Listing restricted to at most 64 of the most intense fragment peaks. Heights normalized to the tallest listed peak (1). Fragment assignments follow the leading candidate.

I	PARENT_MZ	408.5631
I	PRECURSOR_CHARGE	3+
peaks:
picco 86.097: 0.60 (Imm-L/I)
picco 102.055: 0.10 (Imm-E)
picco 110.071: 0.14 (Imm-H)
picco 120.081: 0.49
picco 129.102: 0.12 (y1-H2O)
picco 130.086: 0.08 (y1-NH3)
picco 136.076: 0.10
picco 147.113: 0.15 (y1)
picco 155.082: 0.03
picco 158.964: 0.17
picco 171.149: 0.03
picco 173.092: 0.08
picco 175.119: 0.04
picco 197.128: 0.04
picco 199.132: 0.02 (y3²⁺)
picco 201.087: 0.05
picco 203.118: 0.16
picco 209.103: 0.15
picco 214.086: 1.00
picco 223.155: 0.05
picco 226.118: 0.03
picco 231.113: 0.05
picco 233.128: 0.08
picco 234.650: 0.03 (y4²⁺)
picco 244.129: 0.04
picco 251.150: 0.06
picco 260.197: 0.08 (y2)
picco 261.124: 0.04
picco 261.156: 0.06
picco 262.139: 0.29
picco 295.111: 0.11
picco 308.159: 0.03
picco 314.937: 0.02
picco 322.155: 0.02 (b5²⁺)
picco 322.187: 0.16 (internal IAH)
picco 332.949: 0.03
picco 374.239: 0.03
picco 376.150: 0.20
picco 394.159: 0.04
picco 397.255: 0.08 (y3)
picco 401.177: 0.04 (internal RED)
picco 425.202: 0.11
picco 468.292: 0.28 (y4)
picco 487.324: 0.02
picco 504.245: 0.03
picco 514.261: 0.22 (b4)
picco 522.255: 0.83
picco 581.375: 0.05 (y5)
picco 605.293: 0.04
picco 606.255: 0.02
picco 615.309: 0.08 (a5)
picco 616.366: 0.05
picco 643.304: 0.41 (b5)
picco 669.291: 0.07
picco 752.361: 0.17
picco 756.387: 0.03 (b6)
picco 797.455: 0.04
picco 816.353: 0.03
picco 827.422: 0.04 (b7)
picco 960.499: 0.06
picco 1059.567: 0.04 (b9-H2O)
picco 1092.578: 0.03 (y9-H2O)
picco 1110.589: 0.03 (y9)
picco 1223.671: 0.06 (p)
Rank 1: IREDEIAHIK
Estimated confidence: very high
Theoretical neutral mass: 1222.6670 Da | Mass error: +0.4 ppm | Backbone bonds with an ion: 7 of 9 | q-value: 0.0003 | Organism: Candidatus Nitrosocaldus | Measured neutral mass: 1222.667 Da

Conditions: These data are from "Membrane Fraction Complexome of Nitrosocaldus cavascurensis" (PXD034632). Source organism: Candidatus Nitrosocaldus cavascurensis. The study investigates the subunit composition of the archaeal ammonia monooxygenase (AMO) complex using blue-native PAGE complexome profiling of membrane protein complexes. This dataset covers the thermophilic ammonia-oxidizing archaeon Nitrosocaldus cavascurensis, grown as a bioreactor batch culture; selected gel bands from one membrane preparation were analysed by mass spectrometry. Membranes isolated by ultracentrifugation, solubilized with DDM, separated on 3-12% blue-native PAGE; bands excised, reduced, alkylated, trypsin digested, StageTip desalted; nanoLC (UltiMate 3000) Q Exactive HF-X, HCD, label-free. Sample conditions: material: cell membrane fraction; medium: freshwater medium with 1 mM ammonium chloride and 1 mM pyruvate; setting: bioreactor batch culture at 68 °C, pH 7.0; extract: n-dodecyl-beta-D-maltoside solubilized membrane proteins, blue-native PAGE gel bands. Protein cleavage by trypsin. Where isotope peaks gave a fragment's charge, it was converted to its singly charged m/z.